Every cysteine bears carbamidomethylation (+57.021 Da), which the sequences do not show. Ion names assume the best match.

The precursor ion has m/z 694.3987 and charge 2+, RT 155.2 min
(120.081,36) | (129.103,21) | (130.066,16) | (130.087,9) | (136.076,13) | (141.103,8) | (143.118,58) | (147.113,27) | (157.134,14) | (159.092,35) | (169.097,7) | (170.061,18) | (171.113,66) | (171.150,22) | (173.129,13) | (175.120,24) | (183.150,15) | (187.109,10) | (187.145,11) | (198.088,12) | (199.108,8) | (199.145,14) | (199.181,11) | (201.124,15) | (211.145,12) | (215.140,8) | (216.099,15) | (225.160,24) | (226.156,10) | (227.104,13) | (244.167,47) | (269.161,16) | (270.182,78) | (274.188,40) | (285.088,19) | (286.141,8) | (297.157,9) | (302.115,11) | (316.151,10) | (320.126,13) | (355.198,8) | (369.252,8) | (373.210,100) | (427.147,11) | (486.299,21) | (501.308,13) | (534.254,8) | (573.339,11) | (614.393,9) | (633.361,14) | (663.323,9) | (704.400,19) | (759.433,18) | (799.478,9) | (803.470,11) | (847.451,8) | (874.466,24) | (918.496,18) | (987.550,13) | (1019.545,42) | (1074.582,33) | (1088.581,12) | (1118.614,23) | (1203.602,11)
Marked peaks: 373.210 y3 | 270.182 b3 | 171.113 b2 | 143.118 a2 | 1019.545 y9 | 120.081 imm. F | 147.113 y1 | 1118.614 y10 | 171.150 int VV-CO | 486.299 y4 | 129.103 y1-H2O | 704.400 y6 | 918.496 y8 | 201.124 int VT | 183.150 int LP-CO | 633.361 y5 | 199.145 int VV | 227.104 int PE | 173.129 int VT-CO | 211.145 int LP | 803.470 y7 | 316.151 int VTD | 130.087 y1-NH3 | 369.252 b4 | 286.141 int DVA | 355.198 y3-H2O | 199.108 int PE-CO
Ranked matches: {"GIVVTDVAFLPEK": "probable, 95%"}
Modifications: none; Chemical formula: C65H106N14O19; Mass error: +5.0 ppm; Explained intensity: 54%; Bond coverage: 10 of 12; Protein's organism: Homo sapiens; Precursor neutral mass: 1386.783 Da; Residues whose order the peaks leave open: G1-I2, P11-E12

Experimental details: Taxonomy: Homo sapiens. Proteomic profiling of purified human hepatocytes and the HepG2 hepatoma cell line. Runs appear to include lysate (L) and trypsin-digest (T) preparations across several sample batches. Precursor fragmentation: HCD.